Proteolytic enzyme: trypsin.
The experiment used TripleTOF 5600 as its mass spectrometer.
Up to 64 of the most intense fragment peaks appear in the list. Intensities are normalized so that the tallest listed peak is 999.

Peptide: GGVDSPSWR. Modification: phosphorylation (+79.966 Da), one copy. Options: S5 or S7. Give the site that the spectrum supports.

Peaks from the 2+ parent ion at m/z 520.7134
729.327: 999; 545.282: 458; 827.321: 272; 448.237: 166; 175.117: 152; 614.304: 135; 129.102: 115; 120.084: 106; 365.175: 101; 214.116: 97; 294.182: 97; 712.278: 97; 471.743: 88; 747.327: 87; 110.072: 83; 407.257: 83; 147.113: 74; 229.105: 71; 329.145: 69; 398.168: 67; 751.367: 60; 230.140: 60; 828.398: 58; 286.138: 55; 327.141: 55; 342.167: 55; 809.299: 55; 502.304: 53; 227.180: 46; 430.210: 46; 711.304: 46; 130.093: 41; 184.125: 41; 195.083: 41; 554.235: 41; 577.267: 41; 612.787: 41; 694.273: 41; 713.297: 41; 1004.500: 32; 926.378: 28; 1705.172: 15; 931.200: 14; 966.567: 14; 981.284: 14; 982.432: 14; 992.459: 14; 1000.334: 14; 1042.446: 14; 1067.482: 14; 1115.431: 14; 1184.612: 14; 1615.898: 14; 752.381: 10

Modification site S5, peptide GGVDS(+79.97)PSWR. Placement on S5 fits y3 at 448.237 and y4 at 545.282; placement on S7 does not.

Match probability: 0.99
Peak identities: 175.117 is y1 | 214.116 is b3 | 329.145 is b4 | 365.175 is y6-H3PO4++ | 398.168 is b5-H3PO4 | 448.237 is y3 | 545.282 is y4 | 614.304 is y5-H3PO4 | 694.273 is y5-H2O | 712.278 is y5 | 729.327 is y6-H3PO4 | 809.299 is y6-H2O | 827.321 is y6 | 828.398 is y7-H3PO4 | 926.378 is y7